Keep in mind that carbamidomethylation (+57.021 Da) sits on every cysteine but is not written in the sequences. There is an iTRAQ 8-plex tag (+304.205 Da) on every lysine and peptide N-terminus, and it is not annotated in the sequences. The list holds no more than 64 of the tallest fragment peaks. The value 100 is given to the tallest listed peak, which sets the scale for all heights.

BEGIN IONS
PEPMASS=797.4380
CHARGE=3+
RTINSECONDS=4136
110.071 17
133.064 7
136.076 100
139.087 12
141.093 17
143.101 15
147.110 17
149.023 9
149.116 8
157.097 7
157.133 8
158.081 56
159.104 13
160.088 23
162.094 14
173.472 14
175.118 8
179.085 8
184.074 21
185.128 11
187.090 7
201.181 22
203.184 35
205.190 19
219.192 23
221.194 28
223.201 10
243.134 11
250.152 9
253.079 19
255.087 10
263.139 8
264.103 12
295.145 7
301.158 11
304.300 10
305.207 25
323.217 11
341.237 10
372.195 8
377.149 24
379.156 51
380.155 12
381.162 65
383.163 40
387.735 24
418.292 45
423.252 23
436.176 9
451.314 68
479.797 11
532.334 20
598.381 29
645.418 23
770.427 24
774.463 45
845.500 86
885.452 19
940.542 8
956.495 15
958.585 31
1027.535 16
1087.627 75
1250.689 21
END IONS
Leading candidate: LNLEAIEYLAADGDFK (almost certain)
Chemical formula: C95[13C]14H172N24[15N]2O33; Monoisotopic mass: 2389.2991 Da; Mass error: -2.9 ppm; Bond coverage: 14 of 15; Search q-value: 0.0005; Neutral mass: 2389.292 Da; Stretches of unproven order: G13-D14
Marked peaks: 451.31 -> y1, 598.38 -> y2, 770.43 -> y4, 885.45 -> y5, 956.50 -> y6, 1027.54 -> y7, 418.29 -> b1, 532.33 -> b2, 645.42 -> b3, 774.46 -> b4, 845.50 -> b5, 958.59 -> b6, 1087.63 -> b7, 1250.69 -> b8, 157.13 -> int. AI-CO, 185.13 -> int. AI, 243.13 -> int. LE, 136.08 -> Y immonium

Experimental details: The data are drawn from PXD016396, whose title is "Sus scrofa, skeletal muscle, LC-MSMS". Organism: Sus scrofa domesticus. Experimental condition: run type: fraction series; strain: Duroc x Landrace x Large White crossbred; material: longissimus dorsi skeletal muscle; multiplexed diets: control (1.31% lysine), lysine deficiency (0.83% lysine), lysine rescue, pooled reference; fraction: 14. Proteins were digested with trypsin. The mass spectrometer used was Orbitrap Fusion, with HCD as the fragmentation method.